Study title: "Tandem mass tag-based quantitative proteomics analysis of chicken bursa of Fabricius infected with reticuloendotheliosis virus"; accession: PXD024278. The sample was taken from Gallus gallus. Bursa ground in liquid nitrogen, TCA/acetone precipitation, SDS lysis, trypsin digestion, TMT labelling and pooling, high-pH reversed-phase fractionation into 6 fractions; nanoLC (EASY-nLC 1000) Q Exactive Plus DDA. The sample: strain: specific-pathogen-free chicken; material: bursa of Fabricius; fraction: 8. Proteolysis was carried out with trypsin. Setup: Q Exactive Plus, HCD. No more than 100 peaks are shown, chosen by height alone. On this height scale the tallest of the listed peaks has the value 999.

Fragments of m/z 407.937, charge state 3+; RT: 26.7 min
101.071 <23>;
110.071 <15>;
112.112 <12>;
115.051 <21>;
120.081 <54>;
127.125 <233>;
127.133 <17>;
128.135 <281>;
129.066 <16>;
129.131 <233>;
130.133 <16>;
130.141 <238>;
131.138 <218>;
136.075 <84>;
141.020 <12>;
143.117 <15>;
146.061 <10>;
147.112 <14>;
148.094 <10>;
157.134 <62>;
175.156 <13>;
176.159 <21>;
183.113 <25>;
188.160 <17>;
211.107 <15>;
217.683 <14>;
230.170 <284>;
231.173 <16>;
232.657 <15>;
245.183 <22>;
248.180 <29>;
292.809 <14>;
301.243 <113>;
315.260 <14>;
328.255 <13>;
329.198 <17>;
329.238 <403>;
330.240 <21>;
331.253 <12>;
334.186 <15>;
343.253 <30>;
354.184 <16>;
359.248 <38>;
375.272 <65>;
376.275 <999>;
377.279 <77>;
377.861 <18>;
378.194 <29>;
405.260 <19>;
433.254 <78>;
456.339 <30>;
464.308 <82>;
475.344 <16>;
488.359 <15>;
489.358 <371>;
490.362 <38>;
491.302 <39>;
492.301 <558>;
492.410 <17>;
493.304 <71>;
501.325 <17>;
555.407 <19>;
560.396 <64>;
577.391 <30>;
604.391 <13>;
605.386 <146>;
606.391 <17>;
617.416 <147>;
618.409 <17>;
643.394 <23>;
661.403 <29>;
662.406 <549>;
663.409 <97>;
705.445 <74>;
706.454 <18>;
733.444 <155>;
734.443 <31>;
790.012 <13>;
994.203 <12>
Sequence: [TMT6plex]-VYLGALK[TMT6plex] (confidence 0.98)
Formula: C53[13C]8H102N10[15N]2O13 | Calculated monoisotopic mass: 1220.7898 Da | Protein match: Pre-mRNA-processing-splicing factor 8 (PRPF8, A0A8V1ACE0) | Protein's organism: Gallus gallus | Measured neutral mass: 1220.789 Da
Peak annotations:
- int GA-CO, 101.07
- reporter ion, 127.13
- reporter ion, 127.13
- reporter ion, 128.14
- int GA, 129.07
- reporter ion, 129.13
- reporter ion, 130.13
- reporter ion, 130.14
- reporter ion, 131.14
- imm(Y), 136.08
- tag ion, 230.17
- tag ion isotope, 231.17
- y2²⁺, 245.18
- a1, 301.24
- b1, 329.24
- b1 isotope, 330.24
- y1-NH3, 359.25
- y1, 376.28
- y1 isotope, 377.28
- a2, 464.31
- y2, 489.36
- y2 isotope, 490.36
- b2, 492.30
- b2 isotope, 493.30
- y3, 560.40
- a3, 577.39
- b3, 605.39
- b3 isotope, 606.39
- y4, 617.42
- b4, 662.41
- b4 isotope, 663.41
- a5, 705.45
- a5 isotope, 706.45
- b5, 733.44
- b5 isotope, 734.44